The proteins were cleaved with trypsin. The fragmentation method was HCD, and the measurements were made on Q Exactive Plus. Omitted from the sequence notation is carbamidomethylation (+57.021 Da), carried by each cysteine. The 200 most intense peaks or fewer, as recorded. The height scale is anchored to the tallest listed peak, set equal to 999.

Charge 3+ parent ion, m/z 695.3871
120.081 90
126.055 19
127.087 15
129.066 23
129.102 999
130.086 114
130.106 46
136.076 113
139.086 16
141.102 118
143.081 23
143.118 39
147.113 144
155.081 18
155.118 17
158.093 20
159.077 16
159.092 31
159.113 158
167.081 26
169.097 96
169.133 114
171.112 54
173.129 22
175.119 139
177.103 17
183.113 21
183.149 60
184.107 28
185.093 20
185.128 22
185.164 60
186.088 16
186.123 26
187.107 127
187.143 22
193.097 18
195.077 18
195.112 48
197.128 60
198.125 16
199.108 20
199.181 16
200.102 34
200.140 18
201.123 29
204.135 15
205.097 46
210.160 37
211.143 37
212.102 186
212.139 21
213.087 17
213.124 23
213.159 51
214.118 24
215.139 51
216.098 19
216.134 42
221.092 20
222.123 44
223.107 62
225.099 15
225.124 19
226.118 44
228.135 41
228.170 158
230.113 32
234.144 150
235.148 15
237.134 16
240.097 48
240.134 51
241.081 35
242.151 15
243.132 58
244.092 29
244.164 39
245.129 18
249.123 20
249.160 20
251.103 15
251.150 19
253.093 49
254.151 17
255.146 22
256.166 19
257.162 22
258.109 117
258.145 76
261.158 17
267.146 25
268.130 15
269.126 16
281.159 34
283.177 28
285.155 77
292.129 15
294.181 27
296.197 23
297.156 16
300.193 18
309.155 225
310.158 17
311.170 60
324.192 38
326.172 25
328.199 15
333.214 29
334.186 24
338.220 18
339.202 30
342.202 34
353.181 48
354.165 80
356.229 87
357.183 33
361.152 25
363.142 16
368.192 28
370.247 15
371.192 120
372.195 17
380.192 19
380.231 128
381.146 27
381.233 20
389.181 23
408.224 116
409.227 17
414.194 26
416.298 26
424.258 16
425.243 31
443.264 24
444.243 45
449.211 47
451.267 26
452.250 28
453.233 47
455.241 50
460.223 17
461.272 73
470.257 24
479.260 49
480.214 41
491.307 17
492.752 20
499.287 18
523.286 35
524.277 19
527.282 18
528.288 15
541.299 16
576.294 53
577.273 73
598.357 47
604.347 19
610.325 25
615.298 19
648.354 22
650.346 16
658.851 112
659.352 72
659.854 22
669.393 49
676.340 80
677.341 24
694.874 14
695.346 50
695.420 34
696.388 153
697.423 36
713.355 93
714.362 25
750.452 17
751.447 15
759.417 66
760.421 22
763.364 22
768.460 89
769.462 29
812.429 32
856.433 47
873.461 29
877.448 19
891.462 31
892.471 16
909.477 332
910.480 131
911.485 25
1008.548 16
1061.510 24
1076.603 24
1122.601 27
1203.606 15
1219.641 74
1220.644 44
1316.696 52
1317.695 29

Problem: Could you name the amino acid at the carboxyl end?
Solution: That is lysine (K).

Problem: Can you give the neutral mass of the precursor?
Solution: Taking the proton mass 1.00728 off the m/z and then multiplying by 3 gives 2083.139 Da.

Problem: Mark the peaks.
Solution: y1-H2O (129.102), y1-NH3 (130.086), y1-H2O isotope (130.106), y1 (147.113), b2-H2O (210.160), b2-NH3 (211.143), y2-H2O (216.134), b2 (228.170), y2 (234.144), y2 isotope (235.148), int VPV (296.197), int PPN (309.155), int PPN isotope (310.158), int PNV (311.170), int ELV-H2O (324.192), y3 (333.214), int PVH (334.186), b3-H2O (338.220), b3-NH3 (339.202), int ELV (342.202), int QEL-H2O (353.181), b3 (356.229), y6++ (357.183), int QEL (371.192), int QEL isotope (372.195), int APPN (380.192), int PPNV (408.224), int PPNV isotope (409.227), b8-H2O++ (424.258), y4-H2O (443.264), y4-NH3 (444.243), int PVHD (449.211), y8++ (455.241), y4 (461.272), int QELV (470.257), int KQEL (499.287), y5 (576.294), int PVHDQ (577.273), b5 (598.357), int PPNVPV (604.347), y11++ (610.325), y12++ (658.851), y12++ isotope (659.352), y12++ 2nd isotope (659.854), int PVHDQV (676.340), int PVHDQV isotope (677.341), b6 (697.423), y6 (713.355), y6 isotope (714.362), b7-H2O (750.452), b7 (768.460), b7 isotope (769.462), y7 (812.429), y8-H2O (891.462), y8-H2O isotope (892.471), y8 (909.477), y8 isotope (910.480), y8 2nd isotope (911.485), y9 (1008.548), b10 (1076.603), y11 (1219.641), y11 isotope (1220.644), y12 (1316.696), y12 isotope (1317.695)

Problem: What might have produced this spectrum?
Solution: VKQELVAPPNVPVHDQVSK
Probability correct: 99%

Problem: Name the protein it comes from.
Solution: Copper-containing nitrite reductase (SAMN05216334_10335, A0A1H5SSX7, Nitrosomonas ureae), residues 34 to 52.

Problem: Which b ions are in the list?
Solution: b2, b3, b5, b6, b7 and b10.

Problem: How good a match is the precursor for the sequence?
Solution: Using the theoretical m/z of 695.3881, one obtains an error of -1.5 ppm.